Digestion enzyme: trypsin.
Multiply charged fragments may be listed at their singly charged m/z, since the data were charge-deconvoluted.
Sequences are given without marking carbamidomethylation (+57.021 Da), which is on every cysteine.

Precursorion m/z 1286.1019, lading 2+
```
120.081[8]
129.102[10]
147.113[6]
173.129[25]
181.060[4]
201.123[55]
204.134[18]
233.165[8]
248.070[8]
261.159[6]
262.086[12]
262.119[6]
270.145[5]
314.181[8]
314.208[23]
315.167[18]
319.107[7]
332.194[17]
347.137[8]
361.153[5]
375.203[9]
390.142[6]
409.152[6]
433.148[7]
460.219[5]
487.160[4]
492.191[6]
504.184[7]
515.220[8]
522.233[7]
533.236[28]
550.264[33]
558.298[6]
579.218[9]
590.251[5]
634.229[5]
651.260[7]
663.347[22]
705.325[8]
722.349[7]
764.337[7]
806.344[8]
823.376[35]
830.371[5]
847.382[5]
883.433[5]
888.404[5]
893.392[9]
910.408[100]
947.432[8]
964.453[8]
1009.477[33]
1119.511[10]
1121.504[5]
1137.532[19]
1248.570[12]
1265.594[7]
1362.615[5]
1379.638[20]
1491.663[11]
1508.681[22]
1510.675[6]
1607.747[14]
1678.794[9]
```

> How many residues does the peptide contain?
Number of residues: 22.

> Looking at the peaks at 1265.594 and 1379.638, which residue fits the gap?
The spacing comes out at 114.044. That corresponds to asparagine (N), residue mass 114.043.

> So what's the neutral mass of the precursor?
Computed: 2570.189 Da. Method: (m/z − 1.00728) × 2.

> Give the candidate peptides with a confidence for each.
TVLFNM(ox)GNAVENQQVSCLW(diox)QGK (fairly high, 90%)

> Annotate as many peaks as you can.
[(120.081, "imm. F"), (129.102, "y1-H2O"), (147.113, "y1"), (173.129, "a2"), (201.123, "b2"), (204.134, "y2"), (233.165, "internal LF-CO"), (248.070, "internal SC"), (261.159, "internal LF"), (262.086, "internal NM(ox)"), (262.119, "internal FN"), (314.181, "y3-H2O"), (314.208, "b3"), (315.167, "y3-NH3"), (319.107, "internal NM(ox)G"), (332.194, "y3"), (347.137, "internal W(diox)Q"), (361.153, "internal SCL"), (375.203, "internal LFN"), (390.142, "internal M(ox)GNA"), (409.152, "internal FNM(ox)"), (433.148, "internal NM(ox)GN"), (460.219, "internal LW(diox)Q"), (492.191, "internal CLW(diox)"), (533.236, "y4-NH3"), (550.264, "y4"), (558.298, "b5-NH3"), (663.347, "y5"), (705.325, "b6-NH3"), (722.349, "b6"), (806.344, "y6-NH3"), (823.376, "y6"), (888.404, "y15-NH3(2+)"), (910.408, "y7"), (947.432, "b9-NH3"), (964.453, "b9"), (1009.477, "y8"), (1137.532, "y9"), (1248.570, "y10-NH3"), (1265.594, "y10"), (1362.615, "y11-NH3"), (1379.638, "y11"), (1491.663, "y12-NH3"), (1508.681, "y12"), (1607.747, "y13"), (1678.794, "y14")]

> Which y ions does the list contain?
y1, y2, y3, y4, y5, y6, y7, y8, y9, y10, y11, y12, y13 and y14.